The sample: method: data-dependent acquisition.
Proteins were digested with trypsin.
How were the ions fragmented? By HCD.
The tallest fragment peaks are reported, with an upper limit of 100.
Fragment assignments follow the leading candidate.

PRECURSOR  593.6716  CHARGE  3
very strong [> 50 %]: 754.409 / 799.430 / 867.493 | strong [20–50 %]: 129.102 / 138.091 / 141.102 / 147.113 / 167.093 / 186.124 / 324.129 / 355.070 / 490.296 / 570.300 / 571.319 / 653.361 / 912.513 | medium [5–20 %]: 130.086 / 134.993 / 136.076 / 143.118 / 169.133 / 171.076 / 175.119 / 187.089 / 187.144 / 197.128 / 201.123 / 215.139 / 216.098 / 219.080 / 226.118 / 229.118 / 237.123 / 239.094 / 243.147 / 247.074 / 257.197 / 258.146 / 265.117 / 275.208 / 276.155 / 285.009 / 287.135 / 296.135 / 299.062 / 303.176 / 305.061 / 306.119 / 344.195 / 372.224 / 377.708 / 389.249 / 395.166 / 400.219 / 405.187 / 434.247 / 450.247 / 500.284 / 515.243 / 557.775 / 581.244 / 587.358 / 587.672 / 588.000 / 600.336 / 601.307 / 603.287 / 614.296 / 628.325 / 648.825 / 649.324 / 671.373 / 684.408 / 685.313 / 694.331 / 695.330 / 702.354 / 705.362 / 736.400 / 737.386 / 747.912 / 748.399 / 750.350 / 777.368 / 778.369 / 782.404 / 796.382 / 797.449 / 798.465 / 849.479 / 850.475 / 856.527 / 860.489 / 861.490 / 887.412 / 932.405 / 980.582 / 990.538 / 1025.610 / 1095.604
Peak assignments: 147.113 -> y1 | 275.208 -> y2 | 389.249 -> y3 | 490.296 -> y4 | 653.361 -> y5 | 754.409 -> y6 | 377.708 -> y6++ | 867.493 -> y7 | 434.247 -> y7++ | 980.582 -> y8 | 1095.604 -> y9 | 747.912 -> y13++ | 797.449 -> y14++ | 372.224 -> b3 | 500.284 -> b4 | 571.319 -> b5 | 684.408 -> b6 | 799.430 -> b7 | 400.219 -> b7++ | 912.513 -> b8 | 129.102 -> y1-H2O | 130.086 -> y1-NH3 | 736.400 -> y6-H2O | 737.386 -> y6-NH3 | 849.479 -> y7-H2O | 782.404 -> b7-NH3 | 257.197 -> a2 | 587.672 -> precursor-H2O+++ | 588.000 -> precursor-NH3+++ | 187.144 -> internal-LT-CO | 197.128 -> internal-LT-H2O | 201.123 -> internal-LD-CO | 215.139 -> internal-LT | 216.098 -> internal-SQ | 229.118 -> internal-LD | 237.123 -> internal-TY-CO | 243.147 -> internal-NK | 265.117 -> internal-TY | 287.135 -> internal-SQA | 344.195 -> internal-TNK | 136.076 -> immonium Y | 850.475 -> y7-H2O isotope
ID: K[+57.0215]VSQALDILTYTNKK
How sure: fair
Could also be: [+57.0215]-KVSQALDILTYTNKK [speculative]
Measured neutral mass: 1777.993 Da